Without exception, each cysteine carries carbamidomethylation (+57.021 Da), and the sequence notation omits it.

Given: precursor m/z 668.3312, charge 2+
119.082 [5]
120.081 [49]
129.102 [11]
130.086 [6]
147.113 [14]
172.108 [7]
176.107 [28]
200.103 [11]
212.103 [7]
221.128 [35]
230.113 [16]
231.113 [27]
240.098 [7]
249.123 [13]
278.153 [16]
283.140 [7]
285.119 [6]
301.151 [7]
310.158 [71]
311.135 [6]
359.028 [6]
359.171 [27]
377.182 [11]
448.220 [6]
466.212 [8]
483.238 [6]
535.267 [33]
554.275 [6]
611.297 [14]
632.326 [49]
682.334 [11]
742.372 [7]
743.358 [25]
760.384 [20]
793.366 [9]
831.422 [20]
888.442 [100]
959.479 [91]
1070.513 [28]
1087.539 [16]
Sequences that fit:
  FTQAGAQK[Biotin]MK (confidence 90%)
Modified residues: biotinylation on K8
Molecular formula: C58H94N16O16S2
Calculated monoisotopic mass: 1334.6475 Da
Precursor mass error: +0.3 ppm
Explained intensity: 77%
Observed mass: 1334.648 Da
Order not shown by the fragments: F1-T2
Annotation: 120.081 (imm(F)), 129.102 (y1-H2O), 130.086 (y1-NH3), 147.113 (y1), 172.108 (int QA-CO), 200.103 (int QA), 212.103 (int TQ-H2O), 221.128 (a2), 230.113 (int TQ), 231.113 (b2-H2O), 249.123 (b2), 278.153 (y2), 283.140 (int TQA-H2O), 301.151 (int TQA), 359.171 (b3-H2O), 377.182 (b3), 448.220 (b4), 483.238 (int QK[Biotin]), 554.275 (int AQK[Biotin]), 611.297 (int GAQK[Biotin]), 632.326 (y3), 742.372 (y4-H2O), 743.358 (y4-NH3), 760.384 (y4), 831.422 (y5), 888.442 (y6), 959.479 (y7), 1070.513 (y8-NH3), 1087.539 (y8)

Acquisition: Origin (species): Mus musculus. The digest was prepared with trypsin. Instrument used: LTQ Orbitrap. Fragmentation used: HCD.